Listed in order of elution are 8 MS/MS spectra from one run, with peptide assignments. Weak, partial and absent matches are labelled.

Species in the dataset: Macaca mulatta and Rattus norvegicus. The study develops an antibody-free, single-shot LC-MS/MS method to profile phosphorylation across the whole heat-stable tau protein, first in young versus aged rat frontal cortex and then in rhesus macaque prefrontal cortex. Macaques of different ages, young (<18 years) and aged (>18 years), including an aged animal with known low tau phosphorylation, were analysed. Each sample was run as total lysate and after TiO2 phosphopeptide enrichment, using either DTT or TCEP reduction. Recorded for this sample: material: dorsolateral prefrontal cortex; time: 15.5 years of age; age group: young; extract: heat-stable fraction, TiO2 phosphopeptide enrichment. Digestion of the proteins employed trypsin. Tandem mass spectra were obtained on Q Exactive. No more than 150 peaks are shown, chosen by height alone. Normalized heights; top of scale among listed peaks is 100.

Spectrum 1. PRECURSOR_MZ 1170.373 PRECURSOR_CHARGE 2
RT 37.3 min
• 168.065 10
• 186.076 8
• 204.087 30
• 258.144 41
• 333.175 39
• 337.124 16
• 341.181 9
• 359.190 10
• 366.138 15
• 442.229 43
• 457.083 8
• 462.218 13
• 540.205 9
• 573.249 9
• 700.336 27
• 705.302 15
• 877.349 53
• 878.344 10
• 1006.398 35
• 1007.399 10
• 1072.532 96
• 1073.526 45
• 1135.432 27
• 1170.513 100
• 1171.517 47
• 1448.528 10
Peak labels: 258.144 is b3 | 333.175 is y3 | 341.181 is b4-H2O | 359.190 is b4 | 462.218 is y4 | 573.249 is y5-NH3 | 705.302 is y6 | 877.349 is y8 | 1006.398 is y9 | 1007.399 is y9 isotope | 1135.432 is y10 | 1448.528 is y13-H3PO4
Candidate: TGVTS(ph)TS(ph)DS(ph)EEEGDDQEGEK (prob. 0.30); TGVTST(ph)S(ph)DS(ph)EEEGDDQEGEK (prob. 0.20); TGVTS(ph)T(ph)SDS(ph)EEEGDDQEGEK (prob. 0.15); TGVTS(ph)T(ph)S(ph)DSEEEGDDQEGEK (prob. 0.10); none of these (prob. 0.25)
The site of the modification is ambiguous.

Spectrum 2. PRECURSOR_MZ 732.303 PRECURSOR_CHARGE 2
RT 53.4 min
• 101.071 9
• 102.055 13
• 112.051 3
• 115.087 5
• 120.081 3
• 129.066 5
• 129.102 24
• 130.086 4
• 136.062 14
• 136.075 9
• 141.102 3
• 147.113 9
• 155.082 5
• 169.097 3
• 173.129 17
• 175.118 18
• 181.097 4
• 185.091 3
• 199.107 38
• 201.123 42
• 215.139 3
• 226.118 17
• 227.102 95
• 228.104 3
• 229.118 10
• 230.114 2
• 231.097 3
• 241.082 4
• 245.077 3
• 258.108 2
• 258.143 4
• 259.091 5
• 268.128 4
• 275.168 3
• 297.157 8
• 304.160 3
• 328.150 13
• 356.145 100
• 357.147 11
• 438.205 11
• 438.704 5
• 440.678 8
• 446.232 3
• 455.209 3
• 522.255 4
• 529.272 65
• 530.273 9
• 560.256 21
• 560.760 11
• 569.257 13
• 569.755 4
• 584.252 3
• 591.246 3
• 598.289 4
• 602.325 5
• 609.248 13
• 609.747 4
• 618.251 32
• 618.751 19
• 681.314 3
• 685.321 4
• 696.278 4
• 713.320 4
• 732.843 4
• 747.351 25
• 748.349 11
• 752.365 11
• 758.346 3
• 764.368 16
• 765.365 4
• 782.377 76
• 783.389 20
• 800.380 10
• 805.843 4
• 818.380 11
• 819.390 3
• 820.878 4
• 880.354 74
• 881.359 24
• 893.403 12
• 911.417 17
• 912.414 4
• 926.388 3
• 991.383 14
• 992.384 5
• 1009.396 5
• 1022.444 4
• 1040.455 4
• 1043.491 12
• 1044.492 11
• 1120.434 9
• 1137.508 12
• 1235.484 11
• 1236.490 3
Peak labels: 101.071 is imm. Q | 102.055 is imm. E | 175.118 is y1 | 185.091 is int. PS | 199.107 is int. PE-CO | 201.123 is a2 | 226.118 is int. PQ | 227.102 is int. PE | 228.104 is int. PE isotope | 229.118 is b2 | 230.114 is int. QE-CO | 231.097 is int. EE-CO | 241.082 is int. EE-H2O | 258.108 is int. QE | 259.091 is int. EE | 304.160 is y2 | 356.145 is int. PEE | 357.147 is int. PEE isotope | 440.678 is y7++ | 455.209 is b4 | 529.272 is y4 | 530.273 is y4 isotope | 569.257 is y10-H3PO4++ | 569.755 is y10-H3PO4++ isotope | 584.252 is b5 | 598.289 is y5-H3PO4 | 609.248 is y10-H2O++ | 609.747 is y10-H2O++ isotope | 618.251 is y10++ | 618.751 is y10++ isotope | 681.314 is b6 | 685.321 is y6-H3PO4 | 696.278 is y5 | 782.377 is y7-H3PO4 | 880.354 is y7 | 881.359 is y7 isotope | 911.417 is y8-H3PO4 | 912.414 is y8-H3PO4 isotope | 991.383 is y8-H2O | 992.384 is y8-H2O isotope | 1009.396 is y8 | 1040.455 is y9-H3PO4 | 1120.434 is y9-H2O | 1137.508 is y10-H3PO4 | 1235.484 is y10 | 1236.490 is y10 isotope
Candidate: DLPEEPSS(ph)PQER (prob. 0.98)
Molecular formula: C57H91N16O27P; Explained intensity: 68%; Cleavages seen: 8 of 11; Cleavage: one end was not made by the enzyme

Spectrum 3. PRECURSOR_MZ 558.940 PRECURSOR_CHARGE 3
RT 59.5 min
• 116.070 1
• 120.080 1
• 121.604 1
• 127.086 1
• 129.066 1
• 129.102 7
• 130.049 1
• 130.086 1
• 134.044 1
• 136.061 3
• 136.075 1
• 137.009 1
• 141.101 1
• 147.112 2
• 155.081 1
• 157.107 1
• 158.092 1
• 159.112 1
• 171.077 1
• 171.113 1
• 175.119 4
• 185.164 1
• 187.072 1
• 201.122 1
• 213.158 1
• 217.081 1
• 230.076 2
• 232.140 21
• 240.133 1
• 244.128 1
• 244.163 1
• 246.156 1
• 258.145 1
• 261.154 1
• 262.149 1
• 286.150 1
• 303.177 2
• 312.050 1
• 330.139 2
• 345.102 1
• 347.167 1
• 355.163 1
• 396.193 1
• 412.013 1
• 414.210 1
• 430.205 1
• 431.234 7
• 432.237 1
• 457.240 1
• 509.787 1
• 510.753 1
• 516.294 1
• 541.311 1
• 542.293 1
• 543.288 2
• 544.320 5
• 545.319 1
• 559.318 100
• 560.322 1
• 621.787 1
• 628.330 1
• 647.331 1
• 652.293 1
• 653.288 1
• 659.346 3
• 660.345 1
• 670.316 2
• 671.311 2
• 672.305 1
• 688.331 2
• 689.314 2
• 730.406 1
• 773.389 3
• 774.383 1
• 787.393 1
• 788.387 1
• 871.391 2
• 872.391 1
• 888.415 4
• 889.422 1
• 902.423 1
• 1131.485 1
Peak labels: 157.107 is y1-H2O | 158.092 is y1-NH3 | 175.119 is y1 | 286.150 is y2-NH3 | 303.177 is y2 | 345.102 is int. DND | 414.210 is y3-NH3 | 431.234 is y3 | 432.237 is y3 isotope | 457.240 is b4 | 544.320 is y4 | 545.319 is y4 isotope | 659.346 is y5 | 660.345 is y5 isotope | 670.316 is b7-H2O | 688.331 is b7 | 773.389 is y6 | 787.393 is b8 | 871.391 is y7-NH3 | 872.391 is y7-NH3 isotope | 888.415 is y7 | 889.422 is y7 isotope | 902.423 is b9 | 1131.485 is b11
Candidate: KVNN(deam)GSSVDNDIQQR (prob. 0.80); KVN(deam)NGSSVDNDIQQR (prob. 0.15)
The site of the modification is ambiguous.

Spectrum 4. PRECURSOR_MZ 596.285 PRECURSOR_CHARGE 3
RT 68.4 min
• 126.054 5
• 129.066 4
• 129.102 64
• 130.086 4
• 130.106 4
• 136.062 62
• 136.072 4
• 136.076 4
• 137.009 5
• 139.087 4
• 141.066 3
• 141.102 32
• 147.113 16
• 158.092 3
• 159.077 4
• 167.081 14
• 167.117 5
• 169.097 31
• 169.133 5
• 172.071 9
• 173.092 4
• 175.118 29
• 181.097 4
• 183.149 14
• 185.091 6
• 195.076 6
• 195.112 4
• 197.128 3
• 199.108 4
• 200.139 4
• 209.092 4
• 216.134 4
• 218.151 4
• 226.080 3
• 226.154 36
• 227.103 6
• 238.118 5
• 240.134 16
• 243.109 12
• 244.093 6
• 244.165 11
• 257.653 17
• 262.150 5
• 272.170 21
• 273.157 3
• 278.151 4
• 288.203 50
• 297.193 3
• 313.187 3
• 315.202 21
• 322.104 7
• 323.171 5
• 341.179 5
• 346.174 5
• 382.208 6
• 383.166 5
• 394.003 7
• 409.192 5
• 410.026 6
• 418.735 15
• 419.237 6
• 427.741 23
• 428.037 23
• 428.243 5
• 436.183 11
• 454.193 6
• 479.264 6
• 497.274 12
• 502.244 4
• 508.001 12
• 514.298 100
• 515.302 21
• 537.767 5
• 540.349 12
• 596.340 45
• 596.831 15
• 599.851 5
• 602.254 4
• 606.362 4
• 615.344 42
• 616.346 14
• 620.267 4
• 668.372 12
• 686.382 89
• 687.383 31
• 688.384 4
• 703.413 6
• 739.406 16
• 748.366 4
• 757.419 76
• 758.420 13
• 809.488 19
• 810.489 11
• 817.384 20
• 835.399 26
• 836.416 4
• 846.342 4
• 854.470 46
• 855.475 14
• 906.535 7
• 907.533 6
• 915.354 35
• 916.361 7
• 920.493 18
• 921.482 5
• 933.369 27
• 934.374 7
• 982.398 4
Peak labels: 141.102 is int. PA-CO | 158.092 is y1-NH3 | 167.081 is int. SP-H2O | 167.117 is int. PP-CO | 169.097 is int. PA | 173.092 is int. AT | 175.118 is y1 | 185.091 is int. SP | 195.112 is int. PP | 199.108 is b2-NH3 | 209.092 is int. PE-H2O | 216.134 is b2 | 227.103 is int. PE | 240.134 is b5-H3PO4++ | 257.653 is y4++ | 288.203 is y2 | 313.187 is b3 | 341.179 is int. PAAT | 346.174 is b7-H3PO4++ | 382.208 is b4-H3PO4 | 418.735 is y8-H2O++ | 419.237 is y8-H2O++ isotope | 427.741 is y8++ | 428.243 is y8++ isotope | 454.193 is int. PPDGS | 479.264 is b5-H3PO4 | 497.274 is y4-NH3 | 502.244 is b11-H3PO4++ | 514.298 is y4 | 515.302 is y4 isotope | 537.767 is b12-H3PO4++ | 615.344 is y5 | 616.346 is y5 isotope | 668.372 is y6-H2O | 686.382 is y6 | 687.383 is y6 isotope | 688.384 is y6 2nd isotope | 739.406 is y7-H2O | 748.366 is b8-H3PO4 | 757.419 is y7 | 758.420 is y7 isotope | 835.399 is b9-H3PO4 | 846.342 is b8 | 854.470 is y8 | 855.475 is y8 isotope | 915.354 is b9-H2O | 916.361 is b9-H2O isotope | 933.369 is b9 | 934.374 is b9 isotope
Candidate: KSPS(ph)PPDGSPAATPEIR (prob. 0.99)
Molecular formula: C73H120N21O29P; Explained intensity: 59%; Cleavages seen: 10 of 16; Cleavage: one end was not made by the enzyme

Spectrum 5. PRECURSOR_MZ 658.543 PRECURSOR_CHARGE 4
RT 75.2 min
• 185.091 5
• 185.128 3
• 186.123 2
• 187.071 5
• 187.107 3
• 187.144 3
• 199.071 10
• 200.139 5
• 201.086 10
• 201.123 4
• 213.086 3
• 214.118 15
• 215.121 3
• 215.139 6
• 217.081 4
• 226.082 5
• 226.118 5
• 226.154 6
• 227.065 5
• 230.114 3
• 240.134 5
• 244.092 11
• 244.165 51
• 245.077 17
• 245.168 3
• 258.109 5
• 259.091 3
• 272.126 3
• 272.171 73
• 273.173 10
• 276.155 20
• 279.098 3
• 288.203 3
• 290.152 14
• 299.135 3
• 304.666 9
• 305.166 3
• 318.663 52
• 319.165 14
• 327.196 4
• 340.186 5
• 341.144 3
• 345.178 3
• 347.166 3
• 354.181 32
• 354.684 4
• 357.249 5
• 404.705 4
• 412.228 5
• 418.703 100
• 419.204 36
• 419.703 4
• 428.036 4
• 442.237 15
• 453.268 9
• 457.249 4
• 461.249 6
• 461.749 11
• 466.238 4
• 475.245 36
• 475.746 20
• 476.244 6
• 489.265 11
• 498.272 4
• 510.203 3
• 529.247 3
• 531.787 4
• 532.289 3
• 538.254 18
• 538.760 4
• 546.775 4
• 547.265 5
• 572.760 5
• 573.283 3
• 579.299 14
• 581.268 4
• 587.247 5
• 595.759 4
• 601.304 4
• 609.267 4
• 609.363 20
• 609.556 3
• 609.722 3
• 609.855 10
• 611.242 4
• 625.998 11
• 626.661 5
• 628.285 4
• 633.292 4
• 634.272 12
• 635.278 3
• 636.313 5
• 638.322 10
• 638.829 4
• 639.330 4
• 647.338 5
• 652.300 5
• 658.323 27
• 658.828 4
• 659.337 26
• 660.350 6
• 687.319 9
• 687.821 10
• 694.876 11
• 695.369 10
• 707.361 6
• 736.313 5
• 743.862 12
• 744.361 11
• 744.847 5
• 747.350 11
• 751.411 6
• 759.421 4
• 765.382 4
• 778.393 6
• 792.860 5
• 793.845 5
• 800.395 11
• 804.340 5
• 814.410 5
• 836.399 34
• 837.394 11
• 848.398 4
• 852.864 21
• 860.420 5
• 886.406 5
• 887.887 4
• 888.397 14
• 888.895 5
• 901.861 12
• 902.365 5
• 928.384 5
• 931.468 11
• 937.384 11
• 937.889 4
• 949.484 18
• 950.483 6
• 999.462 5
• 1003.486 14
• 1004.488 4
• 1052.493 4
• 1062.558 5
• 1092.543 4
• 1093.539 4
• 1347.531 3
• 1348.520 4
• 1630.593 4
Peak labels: 187.107 is int. SV | 187.144 is int. IT-CO | 201.086 is int. AE | 215.139 is int. IT | 230.114 is int. TQ | 258.109 is int. GAE | 272.171 is y2 | 273.173 is y2 isotope | 290.152 is b5++ | 318.663 is b6++ | 319.165 is b6++ isotope | 345.178 is b7-H2O++ | 354.181 is b7++ | 354.684 is b7++ isotope | 412.228 is y4-H3PO4 | 418.703 is b8++ | 419.204 is b8++ isotope | 419.703 is b8++ 2nd isotope | 442.237 is b4 | 466.238 is b9-H2O++ | 475.245 is b9++ | 475.746 is b9++ isotope | 476.244 is b9++ 2nd isotope | 510.203 is y4 | 531.787 is b10++ | 532.289 is b10++ isotope | 538.254 is b15+++ | 579.299 is b5 | 587.247 is y10++ | 609.267 is y5 | 636.313 is b6 | 707.361 is b7 | 736.313 is y13-H3PO4++ | 792.860 is y14-H3PO4++ | 836.399 is b8 | 931.468 is b9-H2O | 949.484 is b9 | 950.483 is b9 isotope | 1062.558 is b10
Candidate: ARVDHGAEIITQS(ph)PGRS(ph)SVAS(ph)PR (prob. 0.40); ARVDHGAEIITQS(ph)PGRSS(ph)VAS(ph)PR (prob. 0.35); ARVDHGAEIIT(ph)QS(ph)PGRSSVAS(ph)PR (prob. 0.10); ARVDHGAEIIT(ph)QSPGRS(ph)SVAS(ph)PR (prob. 0.05)
The site of the modification is ambiguous.

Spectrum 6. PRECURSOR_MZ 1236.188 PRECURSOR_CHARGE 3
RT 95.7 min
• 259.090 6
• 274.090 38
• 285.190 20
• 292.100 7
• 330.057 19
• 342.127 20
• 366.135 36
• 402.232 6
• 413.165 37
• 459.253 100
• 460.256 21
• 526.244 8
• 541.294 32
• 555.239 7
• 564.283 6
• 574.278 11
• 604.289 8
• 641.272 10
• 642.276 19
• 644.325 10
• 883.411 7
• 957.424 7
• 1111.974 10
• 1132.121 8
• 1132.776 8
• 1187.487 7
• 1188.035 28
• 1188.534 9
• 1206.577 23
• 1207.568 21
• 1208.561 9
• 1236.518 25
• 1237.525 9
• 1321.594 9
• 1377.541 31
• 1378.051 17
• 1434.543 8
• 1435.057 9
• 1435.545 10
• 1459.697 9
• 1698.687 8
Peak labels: 342.127 is int. PDE | 402.232 is y4 | 413.165 is int. APDE | 459.253 is y5 | 460.256 is y5 isotope | 526.244 is int. PDEAL | 574.278 is y6 | 641.272 is int. PDEALD | 1111.974 is y20++ | 1206.577 is y11 | 1321.594 is y12 | 1377.541 is y25++ | 1378.051 is y25++ isotope
Candidate: VAAAPDEALDGDDEDDAEDEN(deam)NIDNRTNFDGPSAK (prob. 0.25); VAAAPDEALDGDDEDDAEDENN(deam)IDNRTNFDGPSAK (prob. 0.25); VAAAPDEALDGDDEDDAEDENNIDNRTNFDGPSAK as its M+1 isotope (prob. 0.05); none of these (prob. 0.45)
The extra dalton could be deamidation or an isotope peak.

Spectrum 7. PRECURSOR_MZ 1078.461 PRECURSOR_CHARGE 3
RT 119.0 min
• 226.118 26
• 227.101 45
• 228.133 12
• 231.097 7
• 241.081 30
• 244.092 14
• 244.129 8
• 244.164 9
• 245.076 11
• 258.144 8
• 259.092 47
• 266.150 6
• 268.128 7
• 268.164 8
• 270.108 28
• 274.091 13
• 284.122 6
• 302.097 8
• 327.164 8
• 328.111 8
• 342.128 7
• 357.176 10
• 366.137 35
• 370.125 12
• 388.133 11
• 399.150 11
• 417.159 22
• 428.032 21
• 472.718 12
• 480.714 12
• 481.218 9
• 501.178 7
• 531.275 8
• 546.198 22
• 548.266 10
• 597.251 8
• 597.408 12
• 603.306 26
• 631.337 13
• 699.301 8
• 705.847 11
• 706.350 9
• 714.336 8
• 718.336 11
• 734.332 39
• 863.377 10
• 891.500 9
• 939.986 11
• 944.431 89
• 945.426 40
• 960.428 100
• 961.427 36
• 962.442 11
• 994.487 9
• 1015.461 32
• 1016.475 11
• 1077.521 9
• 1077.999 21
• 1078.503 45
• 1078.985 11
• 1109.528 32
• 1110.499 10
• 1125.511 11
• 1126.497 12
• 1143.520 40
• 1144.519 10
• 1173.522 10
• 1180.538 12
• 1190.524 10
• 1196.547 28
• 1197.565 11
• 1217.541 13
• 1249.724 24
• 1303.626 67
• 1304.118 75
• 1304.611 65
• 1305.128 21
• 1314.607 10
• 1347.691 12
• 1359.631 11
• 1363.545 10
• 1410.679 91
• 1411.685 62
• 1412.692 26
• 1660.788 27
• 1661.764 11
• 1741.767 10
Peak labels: 268.164 is int. PGI | 270.108 is b3-H2O | 342.128 is int. PED | 370.125 is int. EEE-H2O | 388.133 is int. EEE | 399.150 is b4-H2O | 417.159 is b4 | 472.718 is y8++ | 546.198 is b5 | 603.306 is y5 | 705.847 is y13++ | 706.350 is y13++ isotope | 718.336 is y6 | 944.431 is y8 | 945.426 is y8 isotope | 1015.461 is y9 | 1125.511 is y10-H2O | 1126.497 is y10-NH3 | 1143.520 is y10 | 1144.519 is y10 isotope | 1410.679 is y13 | 1411.685 is y13 isotope | 1412.692 is y13 2nd isotope | 1660.788 is y15
Candidate: ASEEEPEY(ph)GEEIKSYPGIQAPEDLEGER as its M+2 isotope (prob. 0.35); ASEEEPEYGEEIKS(ph)YPGIQAPEDLEGER as its M+2 isotope (prob. 0.25); ASEEEPEYGEEIKSY(ph)PGIQAPEDLEGER as its M+2 isotope (prob. 0.25)
The site of the modification is ambiguous.

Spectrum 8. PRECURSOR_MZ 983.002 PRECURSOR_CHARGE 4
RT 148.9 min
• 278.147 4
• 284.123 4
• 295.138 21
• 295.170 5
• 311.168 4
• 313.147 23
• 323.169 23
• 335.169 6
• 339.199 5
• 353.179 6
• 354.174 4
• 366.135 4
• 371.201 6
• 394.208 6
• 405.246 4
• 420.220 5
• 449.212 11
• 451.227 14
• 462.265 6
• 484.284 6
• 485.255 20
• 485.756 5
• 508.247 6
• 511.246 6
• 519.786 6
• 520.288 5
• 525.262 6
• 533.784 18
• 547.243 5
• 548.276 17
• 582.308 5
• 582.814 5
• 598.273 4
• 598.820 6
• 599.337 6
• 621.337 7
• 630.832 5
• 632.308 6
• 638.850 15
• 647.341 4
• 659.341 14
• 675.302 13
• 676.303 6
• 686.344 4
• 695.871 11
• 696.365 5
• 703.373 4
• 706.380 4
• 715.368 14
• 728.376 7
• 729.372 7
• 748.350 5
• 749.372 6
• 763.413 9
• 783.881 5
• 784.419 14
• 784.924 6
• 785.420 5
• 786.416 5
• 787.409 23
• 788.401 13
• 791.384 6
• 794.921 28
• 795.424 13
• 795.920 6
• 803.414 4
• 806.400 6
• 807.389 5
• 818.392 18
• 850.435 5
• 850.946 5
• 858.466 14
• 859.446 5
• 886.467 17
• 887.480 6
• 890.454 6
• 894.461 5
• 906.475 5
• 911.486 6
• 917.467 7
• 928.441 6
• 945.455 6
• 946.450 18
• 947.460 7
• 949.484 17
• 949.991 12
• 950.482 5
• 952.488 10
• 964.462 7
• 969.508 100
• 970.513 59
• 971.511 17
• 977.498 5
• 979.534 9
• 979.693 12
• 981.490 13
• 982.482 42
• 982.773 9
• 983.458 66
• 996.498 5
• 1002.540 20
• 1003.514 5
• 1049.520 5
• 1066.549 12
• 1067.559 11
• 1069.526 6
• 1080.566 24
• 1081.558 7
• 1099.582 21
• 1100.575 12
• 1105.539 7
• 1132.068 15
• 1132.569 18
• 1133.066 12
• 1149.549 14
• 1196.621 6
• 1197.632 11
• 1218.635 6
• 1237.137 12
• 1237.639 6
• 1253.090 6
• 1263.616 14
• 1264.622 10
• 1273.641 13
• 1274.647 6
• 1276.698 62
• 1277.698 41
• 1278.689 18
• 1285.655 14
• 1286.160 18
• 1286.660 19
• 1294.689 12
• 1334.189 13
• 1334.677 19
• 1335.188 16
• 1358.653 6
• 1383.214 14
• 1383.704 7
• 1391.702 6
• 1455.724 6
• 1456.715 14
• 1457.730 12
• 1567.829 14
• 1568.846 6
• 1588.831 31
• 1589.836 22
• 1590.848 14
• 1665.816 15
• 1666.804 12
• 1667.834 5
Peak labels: 295.138 is int. PSQ-H2O | 313.147 is int. PSQ | 339.199 is int. PLQ | 354.174 is y3-NH3 | 371.201 is y3 | 394.208 is b6++ | 405.246 is int. PPPL | 449.212 is b3 | 484.284 is y4 | 485.255 is b8-H3PO4++ | 485.756 is b8-H3PO4++ isotope | 533.784 is b9-H3PO4++ | 582.308 is b10-H3PO4++ | 582.814 is b10-H3PO4++ isotope | 621.337 is y5 | 630.832 is b11-H3PO4++ | 638.850 is y12++ | 659.341 is b5 | 675.302 is int. PSQYAQ | 676.303 is int. PSQYAQ isotope | 686.344 is int. PLPSQY | 784.419 is b14-H3PO4++ | 784.924 is b14-H3PO4++ isotope | 785.420 is b14-H3PO4++ 2nd isotope | 787.409 is b6 | 794.921 is y15++ | 795.424 is y15++ isotope | 795.920 is y15++ 2nd isotope | 850.435 is y16-NH3++ | 886.467 is b7 | 894.461 is y17++ | 969.508 is b8-H3PO4 | 970.513 is b8-H3PO4 isotope | 971.511 is b8-H3PO4 2nd isotope | 979.534 is y9 | 1066.549 is b9-H3PO4 | 1067.559 is b9-H3PO4 isotope | 1080.566 is y10 | 1132.068 is y21++ | 1132.569 is y21++ isotope | 1133.066 is y21++ 2nd isotope | 1237.137 is y23++ | 1237.639 is y23++ isotope | 1276.698 is y12 | 1277.698 is y12 isotope | 1285.655 is y24++ | 1286.160 is y24++ isotope | 1286.660 is y24++ 2nd isotope | 1334.189 is y25++ | 1358.653 is b11 | 1455.724 is b12 | 1456.715 is b12 isotope | 1457.730 is b12 2nd isotope | 1567.829 is b14-H3PO4 | 1588.831 is y15 | 1589.836 is y15 isotope | 1590.848 is y15 2nd isotope | 1665.816 is b14
Candidate: RYEPLQVT(ph)PPPPPLPSQYAQPSQPVTSASLHIHSK as its M+1 isotope (prob. 0.99)
Molecular formula: C175H272N47O54P; Explained intensity: 51%; Cleavages seen: 16 of 34